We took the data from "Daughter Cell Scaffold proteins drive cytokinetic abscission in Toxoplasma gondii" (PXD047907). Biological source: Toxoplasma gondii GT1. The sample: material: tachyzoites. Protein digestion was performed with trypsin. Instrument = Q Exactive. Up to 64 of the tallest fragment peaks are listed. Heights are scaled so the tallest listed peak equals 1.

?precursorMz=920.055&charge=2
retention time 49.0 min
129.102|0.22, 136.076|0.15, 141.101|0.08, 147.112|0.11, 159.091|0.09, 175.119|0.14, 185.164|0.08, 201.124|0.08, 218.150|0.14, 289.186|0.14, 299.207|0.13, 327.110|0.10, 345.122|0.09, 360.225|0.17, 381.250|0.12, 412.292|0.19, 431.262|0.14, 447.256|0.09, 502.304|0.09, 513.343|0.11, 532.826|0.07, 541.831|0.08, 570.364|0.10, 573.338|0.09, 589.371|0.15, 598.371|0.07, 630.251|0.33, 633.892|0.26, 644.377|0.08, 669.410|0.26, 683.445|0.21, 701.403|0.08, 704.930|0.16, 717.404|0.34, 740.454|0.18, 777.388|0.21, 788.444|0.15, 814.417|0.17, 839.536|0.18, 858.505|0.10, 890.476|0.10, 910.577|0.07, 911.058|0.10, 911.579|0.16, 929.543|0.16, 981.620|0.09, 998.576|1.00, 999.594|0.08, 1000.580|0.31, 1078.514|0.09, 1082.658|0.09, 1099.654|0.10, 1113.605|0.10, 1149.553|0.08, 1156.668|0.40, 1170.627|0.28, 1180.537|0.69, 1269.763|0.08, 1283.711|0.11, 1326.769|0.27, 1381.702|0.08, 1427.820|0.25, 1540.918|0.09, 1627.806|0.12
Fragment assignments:
* 1156.668 = y14
* 1000.580 = y12
* 1326.769 = y16
* 633.892 = b14++
* 669.410 = b15++
* 1427.820 = y17
* 129.102 = y1-H2O
* 683.445 = b7
* 412.292 = b4
* 740.454 = b8
* 839.536 = b9
* 360.225 = y4
* 704.930 = b16++
* 929.543 = y11
* 589.371 = b13-H2O++
* 218.150 = y2
* 289.186 = y3
* 431.262 = y5
* 299.207 = b3
* 513.343 = b5
* 147.112 = y1
* 858.505 = y10
* 911.058 = prec-H2O++
* 1099.654 = y13
* 570.364 = b6
* 573.338 = y7
* 502.304 = y6
* 1082.658 = b12
* 981.620 = b11
* 1540.918 = y18
* 644.377 = y8
* 1269.763 = y15
* 201.124 = y2-NH3
* 541.831 = b12++
* 598.371 = b13++
* 910.577 = b10
* 532.826 = b12-H2O++
Match: KGILTGLGVAATLAAAAAAAK (confidence 99%)
Modified residues: none
Elemental formula: C82H147N23O24
Calculated mass: 1838.0989 Da
Share of listed intensity explained: 52%
Order taken from the database: K1-I3